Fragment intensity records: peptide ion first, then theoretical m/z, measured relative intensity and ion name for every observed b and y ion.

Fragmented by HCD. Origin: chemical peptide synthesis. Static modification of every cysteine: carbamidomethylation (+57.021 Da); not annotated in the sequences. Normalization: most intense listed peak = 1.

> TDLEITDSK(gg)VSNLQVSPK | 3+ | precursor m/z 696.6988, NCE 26
	147.113 / 0.090 [y(1)]
	217.082 / 0.520 [b(2)]
	244.166 / 0.250 [y(2)]
	330.166 / 0.430 [b(3)]
	331.198 / 0.380 [y(3)]
	430.266 / 0.100 [y(4)]
	459.209 / 0.440 [b(4)]
	558.325 / 0.190 [y(5)]
	572.293 / 0.210 [b(5)]
	607.349 / 0.070 [y(10)²⁺]
	650.865 / 0.180 [y(11)²⁺]
	671.409 / 0.160 [y(6)]
	673.340 / 0.050 [b(6)]
	708.378 / 0.220 [y(12)²⁺]
	758.902 / 0.750 [y(13)²⁺]
	785.452 / 0.200 [y(7)]
	788.367 / 0.090 [b(7)]
	815.444 / 0.910 [y(14)²⁺]
	872.484 / 1.000 [y(8)]
	875.399 / 0.050 [b(8)]
	879.965 / 0.590 [y(15)²⁺]
	936.507 / 0.660 [y(16)²⁺]
	971.552 / 0.390 [y(9)]
	994.021 / 0.130 [y(17)²⁺]
	1213.690 / 0.050 [y(10)]
	1415.749 / 0.050 [y(12)]

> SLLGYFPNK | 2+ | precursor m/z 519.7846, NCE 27
	147.113 / 0.030 [y(1)]
	201.123 / 0.590 [b(2)]
	261.156 / 0.020 [y(2)]
	314.207 / 0.090 [b(3)]
	358.208 / 0.320 [y(3)]
	371.229 / 0.030 [b(4)]
	419.727 / 0.200 [y(7)²⁺]
	476.269 / 0.020 [y(8)²⁺]
	505.277 / 0.160 [y(4)]
	534.292 / 0.010 [b(5)]
	668.340 / 0.150 [y(5)]
	681.361 / 0.010 [b(6)]
	725.362 / 0.920 [y(6)]
	838.446 / 1.000 [y(7)]

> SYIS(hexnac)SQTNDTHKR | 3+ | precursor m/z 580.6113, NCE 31
	175.119 / 0.170 [y(1)]
	251.103 / 1.000 [b(2)]
	303.214 / 0.050 [y(2)]
	364.187 / 0.120 [b(3)]
	436.223 / 0.030 [y(7)²⁺]
	440.273 / 0.030 [y(3)]
	500.252 / 0.120 [y(8)²⁺]
	541.320 / 0.190 [y(4)]
	543.768 / 0.360 [y(9)²⁺]
	656.347 / 0.040 [y(5)]
	688.824 / 0.120 [y(10)²⁺]
	745.366 / 0.110 [y(11)²⁺]
	770.390 / 0.130 [y(6)]
	871.438 / 0.250 [y(7)]
	999.497 / 0.140 [y(8)]
	1086.529 / 0.300 [y(9)]

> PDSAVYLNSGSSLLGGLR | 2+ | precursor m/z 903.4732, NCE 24
	371.156 / 0.400 [b(4)]
	402.246 / 0.400 [y(4)]
	470.225 / 1.000 [b(5)]
	633.288 / 0.600 [b(6)]
	746.372 / 0.600 [b(7)]
	859.500 / 0.400 [y(9)]
	946.532 / 0.600 [y(10)]
	1060.575 / 1.000 [y(11)]
	1173.659 / 0.600 [y(12)]
	1336.722 / 1.000 [y(13)]

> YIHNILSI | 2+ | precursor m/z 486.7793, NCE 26
	110.071 / 0.020 [Imm-H]
	132.102 / 0.450 [y(1)]
	219.134 / 1.000 [y(2)]
	277.155 / 0.020 [b(2)]
	321.174 / 0.040 [b(5)²⁺]
	332.218 / 0.030 [y(3)]
	377.716 / 0.020 [b(6)²⁺]
	414.214 / 0.090 [b(3)]
	421.232 / 0.090 [b(7)²⁺]
	528.257 / 0.210 [b(4)]
	641.341 / 0.750 [b(5)]
	696.404 / 0.020 [y(6)]
	754.425 / 0.610 [b(6)]
	841.457 / 0.290 [b(7)]

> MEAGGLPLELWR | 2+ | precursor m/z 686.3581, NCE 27
	175.119 / 0.040 [y(1)]
	261.090 / 0.310 [b(2)]
	332.127 / 0.100 [b(3)]
	361.198 / 0.040 [y(2)]
	389.149 / 0.020 [b(4)]
	407.235 / 0.070 [y(6)²⁺]
	446.170 / 0.050 [b(5)]
	474.282 / 0.050 [y(3)]
	556.317 / 0.020 [y(10)²⁺]
	559.254 / 0.120 [b(6)]
	603.325 / 0.030 [y(4)]
	716.409 / 0.020 [y(5)]
	813.462 / 1.000 [y(6)]
	926.546 / 0.050 [y(7)]
	983.567 / 0.100 [y(8)]
	1040.589 / 0.220 [y(9)]
	1111.626 / 0.390 [y(10)]
	1240.668 / 0.040 [y(11)]

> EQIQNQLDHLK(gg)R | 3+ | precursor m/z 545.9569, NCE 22
	175.119 / 0.010 [y(1)]
	258.108 / 0.120 [b(2)]
	334.204 / 0.020 [y(4)²⁺]
	371.193 / 0.020 [b(3)]
	391.717 / 0.030 [y(5)²⁺]
	417.257 / 0.010 [y(2)]
	448.259 / 0.080 [y(6)²⁺]
	512.288 / 0.120 [y(7)²⁺]
	569.310 / 0.800 [y(8)²⁺]
	633.339 / 1.000 [y(9)²⁺]
	667.400 / 0.020 [y(4)]
	689.881 / 0.890 [y(10)²⁺]
	753.910 / 0.010 [y(11)²⁺]
	782.427 / 0.020 [y(5)]
	895.511 / 0.010 [y(6)]

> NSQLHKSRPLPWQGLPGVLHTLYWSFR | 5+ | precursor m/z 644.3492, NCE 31
	175.119 / 0.040 [y(1)]
	202.082 / 0.010 [b(2)]
	322.187 / 0.020 [y(2)]
	330.141 / 0.050 [b(3)]
	409.219 / 0.050 [y(3)]
	420.239 / 0.030 [b(11)³⁺]
	443.225 / 0.020 [b(4)]
	482.265 / 0.060 [b(12)³⁺]
	492.598 / 0.150 [y(12)³⁺]
	524.951 / 0.070 [b(13)³⁺]
	543.958 / 0.110 [b(14)³⁺]
	555.280 / 0.070 [y(8)²⁺]
	580.284 / 0.040 [b(5)]
	581.328 / 0.110 [b(10)²⁺]
	595.299 / 0.090 [y(4)]
	611.822 / 0.040 [y(9)²⁺]
	629.854 / 0.070 [b(11)²⁺]
	661.356 / 0.020 [y(10)²⁺]
	689.867 / 0.080 [y(11)²⁺]
	708.379 / 0.030 [b(6)]
	722.894 / 0.250 [b(12)²⁺]
	738.393 / 1.000 [y(12)²⁺]
	758.362 / 0.140 [y(5)]
	786.923 / 0.050 [b(13)²⁺]
	794.935 / 0.020 [y(13)²⁺]
	815.434 / 0.660 [b(14)²⁺]
	823.446 / 0.080 [y(14)²⁺]
	871.446 / 0.100 [y(6)]
	871.976 / 0.080 [b(15)²⁺]
	972.494 / 0.180 [y(7)]
	1109.553 / 0.130 [y(8)]
	1161.649 / 0.010 [b(10)]
	1222.637 / 0.060 [y(9)]

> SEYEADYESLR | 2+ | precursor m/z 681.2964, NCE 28
	175.119 / 0.080 [y(1)]
	217.082 / 0.570 [b(2)]
	375.235 / 0.120 [y(3)]
	380.145 / 0.220 [b(3)]
	504.278 / 0.130 [y(4)]
	509.188 / 0.050 [b(4)]
	573.259 / 0.070 [y(9)²⁺]
	667.341 / 0.300 [y(5)]
	782.368 / 0.400 [y(6)]
	853.405 / 1.000 [y(7)]
	982.448 / 0.580 [y(8)]
	1145.511 / 0.620 [y(9)]

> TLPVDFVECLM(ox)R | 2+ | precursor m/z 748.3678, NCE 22
	215.139 / 0.040 [b(2)]
	595.269 / 0.020 [y(4)]
	641.302 / 1.000 [y(10)²⁺]
	724.312 / 0.040 [y(5)]
	823.380 / 0.030 [y(6)]
	970.448 / 0.020 [y(7)]
	1085.475 / 0.050 [y(8)]
	1281.597 / 0.070 [y(10)]

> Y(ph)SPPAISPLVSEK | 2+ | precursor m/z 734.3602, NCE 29
	331.069 / 0.020 [b(2)]
	363.187 / 0.030 [y(3)]
	520.803 / 0.070 [y(10)²⁺]
	569.329 / 1.000 [y(11)²⁺]
	672.393 / 0.040 [y(6)]
	709.296 / 0.020 [b(6)]
	759.425 / 0.080 [y(7)]
	872.509 / 0.040 [y(8)]
	943.546 / 0.030 [y(9)]
	1040.599 / 0.140 [y(10)]
	1137.651 / 0.030 [y(11)]

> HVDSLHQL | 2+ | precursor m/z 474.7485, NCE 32
	132.102 / 0.180 [y(1)]
	237.135 / 0.870 [b(2)]
	260.160 / 0.250 [y(2)]
	345.172 / 0.560 [b(6)²⁺]
	352.162 / 0.190 [b(3)]
	397.219 / 0.410 [y(3)]
	409.201 / 0.680 [b(7)²⁺]
	439.194 / 0.230 [b(4)]
	552.278 / 1.000 [b(5)]
	597.336 / 0.070 [y(5)]
	689.337 / 0.630 [b(6)]
	712.362 / 0.410 [y(6)]
	811.431 / 0.290 [y(7)]

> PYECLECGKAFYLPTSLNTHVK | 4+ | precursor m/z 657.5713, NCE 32
	147.113 / 0.311 [y(1)]
	246.181 / 0.100 [y(2)]
	261.123 / 0.367 [b(2)]
	383.240 / 0.256 [y(3)]
	390.166 / 0.400 [b(3)]
	450.251 / 0.067 [y(8)²⁺]
	484.288 / 0.244 [y(4)]
	498.777 / 0.611 [y(9)²⁺]
	550.197 / 0.344 [b(4)]
	598.331 / 0.533 [y(5)]
	604.757 / 0.411 [b(10)²⁺]
	663.281 / 0.289 [b(5)]
	678.292 / 0.289 [b(11)²⁺]
	711.415 / 0.355 [y(6)]
	759.823 / 0.167 [b(12)²⁺]
	792.323 / 0.500 [b(6)]
	798.447 / 1.000 [y(7)]
	816.365 / 0.100 [b(13)²⁺]
	899.495 / 0.789 [y(8)]
	952.354 / 0.189 [b(7)]
	996.547 / 0.989 [y(9)]
	1009.375 / 0.067 [b(8)]
	1137.470 / 0.067 [b(9)]
	1208.507 / 0.078 [b(10)]
	1355.576 / 0.078 [b(11)]